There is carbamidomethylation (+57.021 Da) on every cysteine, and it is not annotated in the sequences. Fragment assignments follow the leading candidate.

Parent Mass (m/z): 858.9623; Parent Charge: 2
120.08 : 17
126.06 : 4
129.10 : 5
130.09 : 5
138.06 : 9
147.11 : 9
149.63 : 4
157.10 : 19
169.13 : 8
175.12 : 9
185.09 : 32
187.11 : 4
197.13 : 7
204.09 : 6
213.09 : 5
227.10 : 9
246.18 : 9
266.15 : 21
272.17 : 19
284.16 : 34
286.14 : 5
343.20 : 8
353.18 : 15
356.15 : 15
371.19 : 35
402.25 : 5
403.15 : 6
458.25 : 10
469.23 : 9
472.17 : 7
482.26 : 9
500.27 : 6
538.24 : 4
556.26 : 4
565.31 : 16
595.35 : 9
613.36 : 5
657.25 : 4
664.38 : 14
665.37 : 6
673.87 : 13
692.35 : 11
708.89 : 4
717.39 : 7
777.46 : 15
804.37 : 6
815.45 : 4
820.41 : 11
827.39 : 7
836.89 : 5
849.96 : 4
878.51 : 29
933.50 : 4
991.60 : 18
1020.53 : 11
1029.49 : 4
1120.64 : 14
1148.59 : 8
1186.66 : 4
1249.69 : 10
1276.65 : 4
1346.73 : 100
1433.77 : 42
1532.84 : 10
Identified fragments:
y1 +R	175.12
y3 +NL	402.25
y4 +Y	565.31
y5 +V	664.38
y6 +L	777.46
y7 +T	878.51
y8 +L	991.60
y9 +E	1120.64
y10 +E	1249.69
y11 +P	1346.73
y11(2+)	673.87
y12 +S	1433.77
y12(2+)	717.39
y13 +V	1532.84
y14(2+) +P	815.45
b2 +SP	185.09
b3 +V	284.16
b4 +S	371.19
b3-H2O	266.15
b4-H2O	353.18
a2	157.10
a4	343.20
parent-H2O(2+)	849.96
int PV-CO	169.13
int VS	187.11
int PV	197.13
int PE	227.10
int PEE	356.15
int PEEL	469.23
Peptide call: SPVSPEELTLVYNLR
How sure: 99%
Chemical formula: C77H125N19O25
Precursor mass error: +0.4 ppm
Bonds covered: 13 of 14

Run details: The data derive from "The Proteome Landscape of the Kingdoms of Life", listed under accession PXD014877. Sample conditions: organism: Gallus gallus; fraction: high-pH fraction 7. Digestion was done with trypsin. Which instrument and fragmentation? Q Exactive and HCD.